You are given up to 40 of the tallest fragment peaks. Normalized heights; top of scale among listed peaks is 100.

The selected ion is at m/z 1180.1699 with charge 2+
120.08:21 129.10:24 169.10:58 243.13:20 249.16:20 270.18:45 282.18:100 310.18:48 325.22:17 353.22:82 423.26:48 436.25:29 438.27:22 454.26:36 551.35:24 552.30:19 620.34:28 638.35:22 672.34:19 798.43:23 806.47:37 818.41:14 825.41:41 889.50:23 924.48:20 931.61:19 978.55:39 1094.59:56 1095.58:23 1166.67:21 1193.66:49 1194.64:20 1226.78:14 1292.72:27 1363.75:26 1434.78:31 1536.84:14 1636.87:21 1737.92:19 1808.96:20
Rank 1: [Carbamyl]-IIPAIATTTAAVVGLVC[Carbamidomethyl]LELYK
Certainty: high, 99%
Modified residues: carbamylation on the N-terminus and carbamidomethylation on C17
Precursor error: +0.8 ppm
Share of listed intensity explained: 77%
Bonds covered: 15 of 21
Protein: Ubiquitin-like modifier-activating enzyme 1 (UBA1, P22314)
Location: 890-911
Measured neutral mass: 2358.325 Da
Residues whose order the peaks leave open: I1-I2, P3-A4, G14-L15, C17-L18, Y21-K22
Peak identities: a1 (129.10), internal PA (169.10), internal LE (243.13), b2 (270.18), internal IPA (282.18), y2 (310.18), internal PAIA (353.22), y3 (423.26), b4 (438.27), internal PAIAT (454.26), b5 (551.35), y4 (552.30), y11-NH3^2 (638.35), b8-H2O (806.47), y6 (825.41), y7 (924.48), b10-H2O (978.55), y9 (1094.59), b12 (1166.67), y10 (1193.66), y11 (1292.72), y12 (1363.75), y13 (1434.78), y15 (1636.87), y16 (1737.92), y17 (1808.96)

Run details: Sample from Homo sapiens. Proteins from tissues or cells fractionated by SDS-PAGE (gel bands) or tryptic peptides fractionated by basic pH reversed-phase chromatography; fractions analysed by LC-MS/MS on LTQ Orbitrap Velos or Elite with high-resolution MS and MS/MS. Conditions of this sample: clinical group: histologically normal; time: fetal; material: testis; extract: basic reversed-phase peptide fractionation; method: basic reversed-phase fractionation, LTQ Orbitrap Elite; fraction: 07. The protease used was trypsin. MS2 fragmentation method: HCD.